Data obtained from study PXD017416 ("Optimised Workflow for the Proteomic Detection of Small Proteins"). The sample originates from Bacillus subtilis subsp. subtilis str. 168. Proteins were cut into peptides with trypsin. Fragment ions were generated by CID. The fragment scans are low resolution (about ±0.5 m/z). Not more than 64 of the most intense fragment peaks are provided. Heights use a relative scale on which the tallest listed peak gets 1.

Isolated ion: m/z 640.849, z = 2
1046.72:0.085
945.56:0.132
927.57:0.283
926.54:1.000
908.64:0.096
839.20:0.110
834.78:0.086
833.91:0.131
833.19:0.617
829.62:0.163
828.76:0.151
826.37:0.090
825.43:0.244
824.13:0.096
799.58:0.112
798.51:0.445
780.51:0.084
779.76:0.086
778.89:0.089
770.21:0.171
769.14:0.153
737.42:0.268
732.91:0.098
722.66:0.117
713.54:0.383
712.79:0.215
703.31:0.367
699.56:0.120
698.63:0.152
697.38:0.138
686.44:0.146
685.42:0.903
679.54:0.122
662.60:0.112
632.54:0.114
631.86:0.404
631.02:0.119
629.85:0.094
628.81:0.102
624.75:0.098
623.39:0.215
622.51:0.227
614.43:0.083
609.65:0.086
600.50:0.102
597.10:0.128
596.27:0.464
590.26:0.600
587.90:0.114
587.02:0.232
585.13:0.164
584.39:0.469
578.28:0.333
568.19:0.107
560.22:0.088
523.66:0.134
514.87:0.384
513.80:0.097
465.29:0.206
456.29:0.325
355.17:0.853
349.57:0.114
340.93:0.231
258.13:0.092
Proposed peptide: SFTFITKTPPAA [99%]
Mods: none | Chemical formula: C61H93N13O17 | Matched intensity: 46% | Bonds covered: 8 of 11 | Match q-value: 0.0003 | Protein match: Large ribosomal subunit protein uL11 (rplK, Q06796) | Position in protein: 65-76
Annotation:
258.13 → y3
355.17 → y4
456.29 → y5
465.29 → b4-H2O
578.28 → b5-H2O
584.39 → y6
596.27 → b5
597.10 → b5 13C
631.86 → prec-H2O 2+
685.42 → y7
686.44 → y7 13C
697.38 → b6
780.51 → y8-H2O
798.51 → y8
799.58 → y8 13C
825.43 → b7
826.37 → b7 13C
926.54 → b8
945.56 → y9
1046.72 → y10